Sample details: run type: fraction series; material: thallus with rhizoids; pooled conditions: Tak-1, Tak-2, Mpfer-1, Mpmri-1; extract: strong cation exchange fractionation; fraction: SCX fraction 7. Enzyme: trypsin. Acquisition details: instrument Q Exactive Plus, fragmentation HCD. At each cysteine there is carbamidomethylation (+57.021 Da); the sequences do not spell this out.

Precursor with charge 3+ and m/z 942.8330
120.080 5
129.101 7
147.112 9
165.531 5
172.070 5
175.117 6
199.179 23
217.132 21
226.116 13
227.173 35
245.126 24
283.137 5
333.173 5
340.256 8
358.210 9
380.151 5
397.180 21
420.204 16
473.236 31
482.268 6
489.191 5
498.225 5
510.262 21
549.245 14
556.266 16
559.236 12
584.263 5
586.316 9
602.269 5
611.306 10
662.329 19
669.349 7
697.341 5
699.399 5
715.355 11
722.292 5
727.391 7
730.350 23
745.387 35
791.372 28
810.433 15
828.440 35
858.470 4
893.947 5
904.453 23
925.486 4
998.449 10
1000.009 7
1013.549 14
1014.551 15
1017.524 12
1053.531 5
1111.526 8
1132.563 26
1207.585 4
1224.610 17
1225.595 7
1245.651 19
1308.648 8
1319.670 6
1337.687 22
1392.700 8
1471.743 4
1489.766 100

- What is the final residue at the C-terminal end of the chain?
  K = lysine.

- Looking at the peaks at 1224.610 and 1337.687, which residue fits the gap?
  Gap of 113.077 observed, consistent with residue mass 113.084 for leucine or isoleucine (L/I).

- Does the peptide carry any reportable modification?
  Yes. Modification list: deamidation on N4.

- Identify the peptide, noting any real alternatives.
  LLLN(deam)GSGATPQGNIPFLDLLEIESGEK (confidence 90%)

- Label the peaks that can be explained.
  immonium F = 120.080, y1-H2O = 129.101, y1 = 147.112, GN internal = 172.070, a2 = 199.179, PF-CO internal = 217.132, PQ internal = 226.116, b2 = 227.173, PF internal = 245.126, PQG internal = 283.137, y3 = 333.173, b3 = 340.256, IPF internal = 358.210, PQGN internal = 397.180, y4 = 420.204, PFLD internal = 473.236, PQGNI internal = 510.262, y5 = 549.245, PFLDL internal = 586.316, y6 = 662.329, a8 = 699.399, b8 = 727.391, y13++ = 745.387, y7 = 791.372, b9-H2O = 810.433, b9 = 828.440, y8 = 904.453, b10 = 925.486, y18++ = 1000.009, y10 = 1132.563, b13-NH3 = 1207.585, b13 = 1224.610, y11 = 1245.651, b14-H2O = 1319.670, b14 = 1337.687, y12 = 1392.700, y13-H2O = 1471.743, y13 = 1489.766

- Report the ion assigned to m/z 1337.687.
  Assignment for m/z 1337.687: b14, i.e. the first 14 residues (LLLNGSGATPQGNI), charge 1+.

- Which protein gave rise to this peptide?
  Probable glutamyl endopeptidase, chloroplastic (Mp_5g14730, A0AAF6BIF1), residues 556 to 582; it is shared, with other genes numbering 2.

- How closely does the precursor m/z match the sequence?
  The deviation from the calculated m/z of 942.8306 is +2.6 ppm.

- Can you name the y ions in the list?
  y1, y3, y4, y5, y6, y7, y8, y10, y11, y12, y13 and y18.